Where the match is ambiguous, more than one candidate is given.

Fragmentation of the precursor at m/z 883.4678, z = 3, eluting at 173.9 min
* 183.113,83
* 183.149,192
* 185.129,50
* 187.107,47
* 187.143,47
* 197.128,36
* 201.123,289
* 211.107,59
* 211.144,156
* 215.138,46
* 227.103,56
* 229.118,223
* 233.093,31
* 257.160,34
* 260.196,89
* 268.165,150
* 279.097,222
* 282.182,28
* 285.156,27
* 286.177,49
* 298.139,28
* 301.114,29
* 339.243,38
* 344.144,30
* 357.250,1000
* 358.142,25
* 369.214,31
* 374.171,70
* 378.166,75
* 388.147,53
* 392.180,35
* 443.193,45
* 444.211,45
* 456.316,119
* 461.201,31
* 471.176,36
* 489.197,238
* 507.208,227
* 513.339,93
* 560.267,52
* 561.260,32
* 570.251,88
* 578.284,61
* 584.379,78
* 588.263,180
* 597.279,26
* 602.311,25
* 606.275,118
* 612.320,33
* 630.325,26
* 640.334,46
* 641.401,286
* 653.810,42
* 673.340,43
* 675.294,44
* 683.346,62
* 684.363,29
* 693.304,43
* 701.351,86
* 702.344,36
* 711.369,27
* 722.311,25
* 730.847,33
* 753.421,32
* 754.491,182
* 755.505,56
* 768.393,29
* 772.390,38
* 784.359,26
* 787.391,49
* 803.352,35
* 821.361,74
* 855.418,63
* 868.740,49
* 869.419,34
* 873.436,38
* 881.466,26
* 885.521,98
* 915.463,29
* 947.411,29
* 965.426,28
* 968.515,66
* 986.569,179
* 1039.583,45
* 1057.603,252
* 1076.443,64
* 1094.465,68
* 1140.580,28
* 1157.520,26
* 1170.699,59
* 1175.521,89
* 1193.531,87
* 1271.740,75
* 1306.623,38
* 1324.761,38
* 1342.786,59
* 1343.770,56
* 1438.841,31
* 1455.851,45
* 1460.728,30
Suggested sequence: EVYDVSGAGDTVIATLATMLGAGVPLK
ID confidence: 99%
Could also be: none
Mods: none | Formula: C117H194N28O39S | Monoisotopic mass: 2647.3779 Da | Error: +1.4 ppm | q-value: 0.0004 | Taxon: Cupriavidus metallidurans | Observed mass: 2647.382 Da
What each peak is:
- 183.149: int PL-28
- 185.129: int IA
- 187.107: int VS
- 187.143: int TL-28
- 197.128: int VP
- 201.123: a2
- 211.107: b2-18
- 211.144: int PL
- 215.138: int TL
- 229.118: b2
- 233.093: int TM
- 260.196: y2
- 268.165: int IAT-18
- 279.097: int YD
- 285.156: int GAGV
- 286.177: int IAT
- 301.114: int GAGD
- 357.250: y3
- 374.171: b3-18
- 378.166: int VYD
- 392.180: b3
- 456.316: y4
- 489.197: b4-18
- 507.208: b4
- 513.339: y5
- 578.284: a5
- 584.379: y6
- 588.263: b5-18
- 606.275: b5
- 641.401: y7
- 675.294: b6-18
- 693.304: b6
- 754.491: y8
- 803.352: b8-18
- 821.361: b8
- 885.521: y9
- 986.569: y10
- 1039.583: y11-18
- 1057.603: y11
- 1076.443: b11-18
- 1094.465: b11
- 1170.699: y12
- 1175.521: b12-18
- 1193.531: b12
- 1271.740: y13
- 1306.623: b13
- 1324.761: y14-18
- 1342.786: y14
- 1438.841: y15-17
- 1455.851: y15

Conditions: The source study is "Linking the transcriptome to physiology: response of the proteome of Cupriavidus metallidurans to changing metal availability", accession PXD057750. The biological material was derived from Cupriavidus metallidurans CH34. Sample details: medium: Tris-buffered mineral salt medium with sodium gluconate. Proteolytic enzyme: trypsin. Setup: Orbitrap Exploris 480, HCD.